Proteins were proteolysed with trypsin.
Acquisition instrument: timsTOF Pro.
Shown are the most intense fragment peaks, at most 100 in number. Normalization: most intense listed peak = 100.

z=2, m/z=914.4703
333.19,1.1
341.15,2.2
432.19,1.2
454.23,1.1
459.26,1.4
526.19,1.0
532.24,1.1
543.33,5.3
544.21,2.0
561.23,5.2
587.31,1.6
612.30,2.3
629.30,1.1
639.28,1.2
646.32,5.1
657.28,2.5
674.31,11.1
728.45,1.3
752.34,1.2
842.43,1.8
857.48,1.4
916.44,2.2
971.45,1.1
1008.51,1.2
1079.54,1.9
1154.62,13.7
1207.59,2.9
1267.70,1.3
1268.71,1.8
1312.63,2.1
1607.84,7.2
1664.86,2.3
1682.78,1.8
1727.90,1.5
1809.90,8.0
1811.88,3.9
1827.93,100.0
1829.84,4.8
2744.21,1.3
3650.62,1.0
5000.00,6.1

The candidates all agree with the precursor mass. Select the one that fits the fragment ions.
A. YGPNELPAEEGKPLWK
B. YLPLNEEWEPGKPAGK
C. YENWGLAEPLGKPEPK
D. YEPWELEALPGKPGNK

Option A, YGPNELPAEEGKPLWK. Matches (b and y ions) = 12 for A, 1 for B, 1 for C and 2 for D.

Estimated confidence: 0.99
Fragment assignments:
333.19	y2
341.15	int PNE
432.19	b4
454.23	int PNEL
543.33	y4
544.21	b5-NH3
561.23	b5
612.30	int PAEEGK
646.32	a6
657.28	b6-NH3
674.31	b6
728.45	y6
857.48	y7
971.45	b9
1154.62	y10
1267.70	y11
1268.71	y11 M+1
1607.84	y14
1664.86	y15
1827.93	prec